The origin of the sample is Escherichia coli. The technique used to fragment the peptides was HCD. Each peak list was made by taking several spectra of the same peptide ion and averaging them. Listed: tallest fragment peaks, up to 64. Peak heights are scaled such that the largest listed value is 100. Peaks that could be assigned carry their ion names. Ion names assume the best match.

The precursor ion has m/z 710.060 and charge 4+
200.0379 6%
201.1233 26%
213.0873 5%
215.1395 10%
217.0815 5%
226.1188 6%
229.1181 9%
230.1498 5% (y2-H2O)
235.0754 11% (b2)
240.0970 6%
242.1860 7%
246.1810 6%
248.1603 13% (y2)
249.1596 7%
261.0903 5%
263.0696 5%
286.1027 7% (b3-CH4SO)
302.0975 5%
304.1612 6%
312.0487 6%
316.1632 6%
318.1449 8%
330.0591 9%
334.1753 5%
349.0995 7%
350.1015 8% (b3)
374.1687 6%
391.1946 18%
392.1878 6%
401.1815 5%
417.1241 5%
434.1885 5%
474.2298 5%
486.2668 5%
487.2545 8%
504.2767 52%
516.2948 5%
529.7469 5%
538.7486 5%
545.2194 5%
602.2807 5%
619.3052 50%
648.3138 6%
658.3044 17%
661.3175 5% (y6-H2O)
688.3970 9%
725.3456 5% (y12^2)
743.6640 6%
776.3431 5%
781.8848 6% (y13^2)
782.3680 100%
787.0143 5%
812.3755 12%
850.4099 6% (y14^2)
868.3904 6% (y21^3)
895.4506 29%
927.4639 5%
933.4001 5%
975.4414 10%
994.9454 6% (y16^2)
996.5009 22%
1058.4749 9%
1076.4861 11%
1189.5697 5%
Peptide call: SM[Oxidation]DLEQEC[Carbamidomethyl]EHLREELNETNSETK (probable)
Calculated mass: 2836.2127 Da
Explained intensity: 11%
Backbone bonds with an ion: 7 of 22